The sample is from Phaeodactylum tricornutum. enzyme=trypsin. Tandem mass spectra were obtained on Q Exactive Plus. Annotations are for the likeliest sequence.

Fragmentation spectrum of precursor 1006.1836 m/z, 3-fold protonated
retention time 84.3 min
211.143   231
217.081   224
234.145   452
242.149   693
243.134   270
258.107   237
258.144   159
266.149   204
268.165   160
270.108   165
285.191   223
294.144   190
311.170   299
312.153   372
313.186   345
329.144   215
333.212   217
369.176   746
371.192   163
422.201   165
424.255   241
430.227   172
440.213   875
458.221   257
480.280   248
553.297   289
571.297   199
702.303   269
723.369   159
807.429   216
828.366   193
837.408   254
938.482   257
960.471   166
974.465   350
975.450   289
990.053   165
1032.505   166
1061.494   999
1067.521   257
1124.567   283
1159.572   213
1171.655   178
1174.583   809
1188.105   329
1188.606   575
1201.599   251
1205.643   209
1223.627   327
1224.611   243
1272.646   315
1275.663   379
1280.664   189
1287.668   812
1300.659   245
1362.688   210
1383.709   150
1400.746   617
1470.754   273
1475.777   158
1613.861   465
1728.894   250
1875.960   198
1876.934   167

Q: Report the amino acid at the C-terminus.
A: K, that is, lysine.

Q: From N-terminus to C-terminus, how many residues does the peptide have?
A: 29 residues.

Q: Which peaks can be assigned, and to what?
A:
| m/z | ion |
|---|---|
| 234.145 | y(2) +SK |
| 333.212 | y(3) +V |
| 480.280 | y(4) +F |
| 723.369 | y(6) +NE |
| 837.408 | y(7) +N |
| 974.465 | y(8) +H |
| 1061.494 | y(9) +S |
| 1174.583 | y(10) +I |
| 1287.668 | y(11) +I |
| 1400.746 | y(12) +I |
| 1613.861 | y(15) +GGV |
| 807.429 | y(15)(2+) |
| 1728.894 | y(16) +D |
| 1875.960 | y(17) +F |
| 938.482 | y(17)(2+) |
| 1067.521 | y(19)(2+) +EE |
| 1159.572 | y(21)(2+) +AI |
| 1188.105 | y(22)(2+) +G |
| 1223.627 | y(23)(2+) +A |
| 217.081 | b(2) +ES |
| 458.221 | b(5) +LGA |
| 571.297 | b(6) +L |
| 1383.709 | y(12)-NH3 |
| 312.153 | b(3)-H2O |
| 369.176 | b(4)-H2O |
| 440.213 | b(5)-H2O |
| 553.297 | b(6)-H2O |
| 430.227 | a(5) |
| 242.149 | internal LGA |
| 243.134 | internal IE |
| 258.144 | internal SLG |
| 313.186 | internal GALA |
| 329.144 | internal DGGV |
| 371.192 | internal GAIE |
| 1188.606 | y(22)(2+)+i |

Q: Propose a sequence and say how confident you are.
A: ESLGALAGAIEEFDGGVIIISHNNEFVSK (prob. 0.99)